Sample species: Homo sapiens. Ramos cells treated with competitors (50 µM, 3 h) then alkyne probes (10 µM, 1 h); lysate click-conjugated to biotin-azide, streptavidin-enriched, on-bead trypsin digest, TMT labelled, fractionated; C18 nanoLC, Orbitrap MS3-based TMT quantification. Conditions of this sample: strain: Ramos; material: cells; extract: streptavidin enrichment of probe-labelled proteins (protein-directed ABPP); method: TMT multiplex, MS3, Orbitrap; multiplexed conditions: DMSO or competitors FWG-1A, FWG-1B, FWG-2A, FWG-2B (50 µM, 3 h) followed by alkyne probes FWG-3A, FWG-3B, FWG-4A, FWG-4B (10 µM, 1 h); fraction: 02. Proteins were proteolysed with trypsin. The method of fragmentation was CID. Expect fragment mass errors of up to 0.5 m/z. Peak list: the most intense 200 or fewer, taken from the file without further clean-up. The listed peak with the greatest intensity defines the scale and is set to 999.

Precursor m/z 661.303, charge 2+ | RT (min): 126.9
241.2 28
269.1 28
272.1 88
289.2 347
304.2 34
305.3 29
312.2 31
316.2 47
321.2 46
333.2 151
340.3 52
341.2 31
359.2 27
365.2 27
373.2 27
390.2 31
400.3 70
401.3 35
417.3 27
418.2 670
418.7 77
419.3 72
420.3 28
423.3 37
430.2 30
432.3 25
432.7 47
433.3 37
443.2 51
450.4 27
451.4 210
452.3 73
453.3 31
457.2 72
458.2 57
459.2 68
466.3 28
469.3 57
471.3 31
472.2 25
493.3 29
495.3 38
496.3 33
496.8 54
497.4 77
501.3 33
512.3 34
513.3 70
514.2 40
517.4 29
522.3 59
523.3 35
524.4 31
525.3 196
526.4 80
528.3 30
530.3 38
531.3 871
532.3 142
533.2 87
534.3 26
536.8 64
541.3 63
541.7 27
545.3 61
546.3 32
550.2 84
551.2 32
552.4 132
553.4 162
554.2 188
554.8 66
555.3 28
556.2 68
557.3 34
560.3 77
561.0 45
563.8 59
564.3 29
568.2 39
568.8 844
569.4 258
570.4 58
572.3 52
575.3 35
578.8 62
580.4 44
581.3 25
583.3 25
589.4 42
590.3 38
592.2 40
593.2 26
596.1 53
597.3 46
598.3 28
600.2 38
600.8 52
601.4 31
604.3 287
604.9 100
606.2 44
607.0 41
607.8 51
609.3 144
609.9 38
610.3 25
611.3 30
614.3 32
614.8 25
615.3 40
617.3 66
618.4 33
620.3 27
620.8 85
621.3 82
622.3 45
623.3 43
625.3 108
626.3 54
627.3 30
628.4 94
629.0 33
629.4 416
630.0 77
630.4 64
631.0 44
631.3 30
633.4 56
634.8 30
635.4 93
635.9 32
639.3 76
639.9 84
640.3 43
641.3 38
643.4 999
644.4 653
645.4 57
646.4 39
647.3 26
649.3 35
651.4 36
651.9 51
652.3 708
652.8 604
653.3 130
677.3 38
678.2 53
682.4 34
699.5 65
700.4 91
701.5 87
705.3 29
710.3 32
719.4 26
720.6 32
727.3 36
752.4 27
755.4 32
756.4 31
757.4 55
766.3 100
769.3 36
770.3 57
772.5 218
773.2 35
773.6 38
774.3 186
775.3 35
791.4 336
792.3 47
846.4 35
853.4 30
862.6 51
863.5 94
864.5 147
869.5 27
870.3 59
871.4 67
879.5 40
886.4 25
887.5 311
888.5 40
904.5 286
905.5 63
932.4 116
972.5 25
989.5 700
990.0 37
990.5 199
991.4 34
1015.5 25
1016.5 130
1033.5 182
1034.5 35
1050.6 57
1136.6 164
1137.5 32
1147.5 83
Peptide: NAM(+15.99)GC(+57.02)QILENR (prob. 99%)
PTMs: oxidation on M3 and carbamidomethylation on C5; Backbone bonds with an ion: 10 of 10; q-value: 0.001; Neutral mass: 1320.591 Da
Matched peaks: 272.1 y2-NH3; 289.2 y2; 333.2 b3; 373.2 b4-NH3; 390.2 b4; 418.2 y3; 531.3 y4; 532.3 y4 M+1; 550.2 b5; 551.2 b5 M+1; 568.8 y9²⁺; 604.3 y10²⁺; 644.4 y5; 645.4 y5 M+1; 652.3 p-H2O²⁺; 772.5 y6; 774.3 b7-NH3; 775.3 b7-NH3 M+1; 791.4 b7; 792.3 b7 M+1; 886.4 b8-H2O; 887.5 b8-NH3; 888.5 b8-NH3 M+1; 904.5 b8; 905.5 b8 M+1; 932.4 y7; 989.5 y8; 1015.5 b9-H2O; 1016.5 b9-NH3; 1033.5 b9; 1034.5 b9 M+1; 1136.6 y9; 1137.5 y9 M+1; 1147.5 b10